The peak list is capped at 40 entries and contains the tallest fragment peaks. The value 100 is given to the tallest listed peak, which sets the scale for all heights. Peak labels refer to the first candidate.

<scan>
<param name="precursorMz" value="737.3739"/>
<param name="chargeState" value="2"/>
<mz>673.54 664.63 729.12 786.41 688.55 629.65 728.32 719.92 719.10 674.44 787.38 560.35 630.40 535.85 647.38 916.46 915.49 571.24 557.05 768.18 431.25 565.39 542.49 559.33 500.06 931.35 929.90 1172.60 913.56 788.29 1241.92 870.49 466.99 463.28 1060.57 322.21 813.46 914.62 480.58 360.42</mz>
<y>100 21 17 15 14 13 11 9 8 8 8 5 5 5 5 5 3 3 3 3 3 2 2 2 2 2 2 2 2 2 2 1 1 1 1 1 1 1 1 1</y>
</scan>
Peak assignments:
m/z 431.25: y3 +QRK
m/z 559.33: y4 +Q
m/z 688.55: y5 +E
m/z 629.65: y10++
m/z 786.41: b7
m/z 915.49: b8 +E
m/z 664.63: b11++ +QQR
m/z 728.32: parent-H2O++
m/z 729.12: parent-NH3++
m/z 787.38: b7 13C
Possible identities:
1. SEAVRQDEQQRK (prob. 99%)
Modifications: none
Formula: C58H100N22O23
Mass error: +0.1 ppm
Explained intensity: 36%
Cleavages seen: 5 of 11
Source protein: Ribosome-binding protein 1 (RRBP1, Q9P2E9)
Residues: 842-853
Taxon: Homo sapiens
Order not fixed by the main ion series: S1-E2, A3-D7, Q10-R11

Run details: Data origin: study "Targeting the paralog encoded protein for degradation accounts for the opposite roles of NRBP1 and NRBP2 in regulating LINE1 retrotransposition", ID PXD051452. The sample material stems from Homo sapiens. Sample conditions: strain: MCF-7; material: cells; extract: immunoprecipitate, in-gel trypsin digest. Proteins were digested with trypsin. Low-resolution MS/MS; allow 0.5 m/z on fragment masses.